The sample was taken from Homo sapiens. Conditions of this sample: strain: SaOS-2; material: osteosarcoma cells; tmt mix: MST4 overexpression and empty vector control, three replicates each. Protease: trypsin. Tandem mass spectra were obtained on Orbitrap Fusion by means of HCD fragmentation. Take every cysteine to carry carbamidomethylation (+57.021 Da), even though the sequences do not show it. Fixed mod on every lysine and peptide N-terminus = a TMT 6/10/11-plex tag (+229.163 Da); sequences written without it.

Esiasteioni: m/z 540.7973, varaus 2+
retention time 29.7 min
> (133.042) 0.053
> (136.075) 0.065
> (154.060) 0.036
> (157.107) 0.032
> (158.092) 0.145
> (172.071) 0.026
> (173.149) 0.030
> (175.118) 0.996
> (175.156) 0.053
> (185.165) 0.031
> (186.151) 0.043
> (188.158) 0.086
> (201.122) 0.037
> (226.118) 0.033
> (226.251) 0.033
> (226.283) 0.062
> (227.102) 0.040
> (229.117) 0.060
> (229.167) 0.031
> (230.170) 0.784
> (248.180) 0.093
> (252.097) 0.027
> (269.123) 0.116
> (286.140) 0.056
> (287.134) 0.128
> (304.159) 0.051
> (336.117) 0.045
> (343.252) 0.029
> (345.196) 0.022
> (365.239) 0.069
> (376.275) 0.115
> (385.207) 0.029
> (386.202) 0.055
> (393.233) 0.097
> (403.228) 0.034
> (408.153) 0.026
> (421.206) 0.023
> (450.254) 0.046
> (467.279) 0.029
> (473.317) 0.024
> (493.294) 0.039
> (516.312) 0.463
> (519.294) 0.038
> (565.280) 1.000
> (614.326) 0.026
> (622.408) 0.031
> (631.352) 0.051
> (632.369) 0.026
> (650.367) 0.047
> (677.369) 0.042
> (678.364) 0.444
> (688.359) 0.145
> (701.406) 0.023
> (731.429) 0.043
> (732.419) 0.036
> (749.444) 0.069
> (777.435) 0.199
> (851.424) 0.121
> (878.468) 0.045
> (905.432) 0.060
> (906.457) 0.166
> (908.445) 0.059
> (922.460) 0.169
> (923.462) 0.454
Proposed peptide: YGDIVER
Estimated confidence: almost certain
Modified residues: only the fixed ones
Elemental formula: C45[13C]4H78N11[15N]O15
Calculated mass: 1079.5814 Da
Mass error: -1.3 ppm
Backbone bonds with an ion: 6 of 6
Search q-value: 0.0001
Source protein: DNA-directed RNA polymerase III subunit RPC1 (POLR3A, O14802)
Position in protein: 446-452
Taxon: Homo sapiens
Stretches of unproven order: none
Identified fragments: 175.118 y_1; 304.159 y_2; 403.228 y_3; 516.312 y_4; 688.359 y_6; 393.233 b_1; 450.254 b_2; 565.280 b_3; 678.364 b_4; 777.435 b_5; 157.107 y_1-H2O; 158.092 y_1-NH3; 287.134 y_2-NH3; 386.202 y_3-NH3; 365.239 a_1; 650.367 a_4; 201.122 int DI-CO; 229.117 int DI; 286.140 int GDI; 385.207 int GDIV; 136.075 Y immonium; 230.170 intact tag